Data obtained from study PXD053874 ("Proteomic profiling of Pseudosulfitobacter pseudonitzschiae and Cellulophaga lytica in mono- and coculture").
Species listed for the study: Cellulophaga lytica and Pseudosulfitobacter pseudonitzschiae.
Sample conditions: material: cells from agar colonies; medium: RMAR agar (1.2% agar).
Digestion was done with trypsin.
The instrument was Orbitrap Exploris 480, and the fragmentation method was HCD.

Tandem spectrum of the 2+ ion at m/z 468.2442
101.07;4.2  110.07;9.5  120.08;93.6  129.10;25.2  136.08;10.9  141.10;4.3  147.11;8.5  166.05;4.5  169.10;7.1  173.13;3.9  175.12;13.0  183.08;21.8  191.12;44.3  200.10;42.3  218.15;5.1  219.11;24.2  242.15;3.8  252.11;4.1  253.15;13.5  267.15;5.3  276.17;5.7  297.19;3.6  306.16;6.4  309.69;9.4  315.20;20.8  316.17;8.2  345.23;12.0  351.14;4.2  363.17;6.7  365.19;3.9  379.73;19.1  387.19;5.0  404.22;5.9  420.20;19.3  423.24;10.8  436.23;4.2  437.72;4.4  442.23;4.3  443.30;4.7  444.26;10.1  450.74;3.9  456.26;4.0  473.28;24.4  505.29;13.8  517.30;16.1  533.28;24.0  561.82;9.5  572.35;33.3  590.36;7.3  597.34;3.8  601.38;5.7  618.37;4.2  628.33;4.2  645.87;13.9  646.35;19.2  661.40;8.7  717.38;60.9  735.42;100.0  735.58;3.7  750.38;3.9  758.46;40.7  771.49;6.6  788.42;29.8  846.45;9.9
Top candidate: FAAELQEK
Certainty: 90%
Alternatives: -
Elemental formula: C42H66N10O14; Monoisotopic mass: 934.4760 Da; Mass error: -2.3 ppm; Matched intensity: 34%; Cleavages seen: 5 of 7; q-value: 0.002; Organism: Cellulophaga lytica; Order taken from the database: A3-E4, Q6-E7
Fragment matches: 147.11 = y1; 404.22 = y3; 517.30 = y4; 717.38 = y6; 788.42 = y7; 219.11 = b2; 129.10 = y1-H2O; 387.19 = y3-NH3; 628.33 = y5-H2O; 191.12 = a2; 442.23 = internal-AELQ; 101.07 = immonium Q; 120.08 = immonium F
Another precursor seems to contribute: AQYVQGLR (2+, m/z 467.76): 175.12 = y1; 200.10 = b2; 345.23 = y3; 363.17 = b3; 473.28 = y4; 572.35 = y5; 735.42 = y6